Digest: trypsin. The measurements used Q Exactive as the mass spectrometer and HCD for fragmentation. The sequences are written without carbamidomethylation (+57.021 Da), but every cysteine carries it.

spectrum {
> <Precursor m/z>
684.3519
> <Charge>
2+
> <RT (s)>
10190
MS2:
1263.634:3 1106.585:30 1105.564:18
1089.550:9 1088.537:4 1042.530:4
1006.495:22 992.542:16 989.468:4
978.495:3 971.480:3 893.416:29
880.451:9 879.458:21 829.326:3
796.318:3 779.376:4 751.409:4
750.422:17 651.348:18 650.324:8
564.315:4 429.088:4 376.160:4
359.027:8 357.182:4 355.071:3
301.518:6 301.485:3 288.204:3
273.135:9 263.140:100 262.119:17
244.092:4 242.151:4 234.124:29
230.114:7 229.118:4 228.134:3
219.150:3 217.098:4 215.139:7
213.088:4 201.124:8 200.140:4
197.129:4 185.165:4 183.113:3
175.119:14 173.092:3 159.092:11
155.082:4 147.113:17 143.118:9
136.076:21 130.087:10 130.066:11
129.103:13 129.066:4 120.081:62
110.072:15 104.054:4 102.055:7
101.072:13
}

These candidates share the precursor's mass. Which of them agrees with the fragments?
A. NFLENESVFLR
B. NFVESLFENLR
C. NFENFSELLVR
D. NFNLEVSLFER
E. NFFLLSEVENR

Option D. b and y ions matched to peaks: 5 for A, 4 for B, 3 for C, 9 for D and 3 for E.

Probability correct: 99%
Fragment assignments:
- imm(E), 102.055
- imm(F), 120.081
- y1, 175.119
- a2, 234.124
- b2, 262.119
- b3, 376.160
- y4, 564.315
- y5, 651.348
- y6, 750.422
- y7, 879.458
- y8, 992.542
- y9-NH3, 1089.550
- y9, 1106.585